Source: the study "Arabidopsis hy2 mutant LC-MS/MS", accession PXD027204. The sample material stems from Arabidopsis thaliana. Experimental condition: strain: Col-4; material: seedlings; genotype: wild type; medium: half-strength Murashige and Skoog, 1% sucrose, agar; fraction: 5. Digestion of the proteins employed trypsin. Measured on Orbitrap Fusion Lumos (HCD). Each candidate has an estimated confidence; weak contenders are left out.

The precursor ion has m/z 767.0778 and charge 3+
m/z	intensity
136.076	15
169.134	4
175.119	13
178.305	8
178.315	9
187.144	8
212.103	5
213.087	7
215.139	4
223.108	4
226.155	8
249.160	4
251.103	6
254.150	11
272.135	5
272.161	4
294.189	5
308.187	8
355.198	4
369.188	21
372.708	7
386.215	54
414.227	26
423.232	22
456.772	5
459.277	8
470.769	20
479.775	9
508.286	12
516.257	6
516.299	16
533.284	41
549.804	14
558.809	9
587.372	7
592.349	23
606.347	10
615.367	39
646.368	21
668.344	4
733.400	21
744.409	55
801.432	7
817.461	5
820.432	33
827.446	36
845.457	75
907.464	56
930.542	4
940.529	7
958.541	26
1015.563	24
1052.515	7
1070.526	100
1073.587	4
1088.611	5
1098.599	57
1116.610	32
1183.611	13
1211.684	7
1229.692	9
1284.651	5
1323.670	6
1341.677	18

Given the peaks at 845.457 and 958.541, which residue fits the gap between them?
Gap 113.084: leucine or isoleucine (L/I), residue mass 113.084.

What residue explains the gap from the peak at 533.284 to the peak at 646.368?
The residue matching the gap of 113.084 is leucine or isoleucine (L/I), residue mass 113.084.

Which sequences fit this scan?
* (tmt)-TQGVETLGTIYSSSLFPNR - 99%

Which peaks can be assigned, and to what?
1070.526,y_9
845.457,b_6
1098.599,b_9-H2O
907.464,y_8
744.409,b_5
386.215,y_3
533.284,y_4
615.367,b_4
827.446,b_6-H2O
820.432,y_7
1116.610,b_9
958.541,b_7
1015.563,b_8
369.188,y_3-NH3
646.368,y_5
733.400,y_6
1341.677,y_12
516.299,b_3
136.076,Y immonium
175.119,y_1
1183.611,y_10
254.150,int TLG-H2O
1229.692,b_10
187.144,int TL-CO
459.277,b_2
587.372,a_4
1211.684,b_10-H2O
940.529,b_7-H2O
1052.515,y_9-H2O
516.257,y_4-NH3
251.103,int YS
1323.670,y_12-H2O
1284.651,y_11
212.103,int PN
272.135,y_2-NH3
1088.611,a_9
817.461,a_6
215.139,int TL
272.161,int TLG
930.542,a_7
223.108,int YS-CO

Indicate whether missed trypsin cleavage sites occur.
Zero missed sites.

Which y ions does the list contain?
y1, y3, y4, y5, y6, y7, y8, y9, y10, y11 and y12.